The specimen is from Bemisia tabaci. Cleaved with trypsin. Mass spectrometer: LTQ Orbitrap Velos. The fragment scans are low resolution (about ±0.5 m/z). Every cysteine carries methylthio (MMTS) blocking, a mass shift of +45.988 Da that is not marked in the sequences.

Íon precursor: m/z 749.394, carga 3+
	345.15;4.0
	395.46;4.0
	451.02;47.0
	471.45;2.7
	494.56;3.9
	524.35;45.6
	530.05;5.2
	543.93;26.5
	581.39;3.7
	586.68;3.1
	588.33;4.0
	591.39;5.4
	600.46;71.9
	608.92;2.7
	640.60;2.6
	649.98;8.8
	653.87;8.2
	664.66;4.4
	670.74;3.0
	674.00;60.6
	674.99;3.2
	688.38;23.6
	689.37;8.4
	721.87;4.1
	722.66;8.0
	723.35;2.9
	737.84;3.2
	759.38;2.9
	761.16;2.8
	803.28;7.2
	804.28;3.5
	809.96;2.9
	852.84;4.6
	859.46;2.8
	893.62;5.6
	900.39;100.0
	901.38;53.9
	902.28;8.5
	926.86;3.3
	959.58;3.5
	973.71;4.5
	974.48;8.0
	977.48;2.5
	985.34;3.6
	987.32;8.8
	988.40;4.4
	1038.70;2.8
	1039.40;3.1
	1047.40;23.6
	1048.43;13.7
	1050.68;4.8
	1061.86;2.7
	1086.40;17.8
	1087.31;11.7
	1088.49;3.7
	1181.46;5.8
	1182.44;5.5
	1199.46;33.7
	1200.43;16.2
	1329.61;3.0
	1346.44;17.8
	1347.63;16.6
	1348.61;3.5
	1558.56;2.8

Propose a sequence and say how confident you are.
AGSTQQSVLDVLFPDPPVTFK 0.99

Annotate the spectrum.
451.02: y8^2+
524.35: y9^2+
543.93: b11^2+
600.46: b12^2+
664.66: b13-H2O^2+
674.00: b13^2+
722.66: b14^2+
803.28: y7
804.28: y7 M+1
900.39: y8
987.32: b10
988.40: b10 M+1
1047.40: y9
1048.43: y9 M+1
1086.40: b11
1087.31: b11 M+1
1181.46: b12-H2O
1199.46: b12
1200.43: b12 M+1
1346.44: b13
1347.63: b13 M+1
1558.56: b15

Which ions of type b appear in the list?
b10, b11, b12, b13, b14 and b15.

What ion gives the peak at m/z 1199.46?
The signal at m/z 1199.46 corresponds to b12, namely the first 12 residues (AGSTQQSVLDVL), charge 1+.

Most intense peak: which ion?
The peak at m/z 900.39 is y8: the last 8 residues (PDPPVTFK), charge 1+.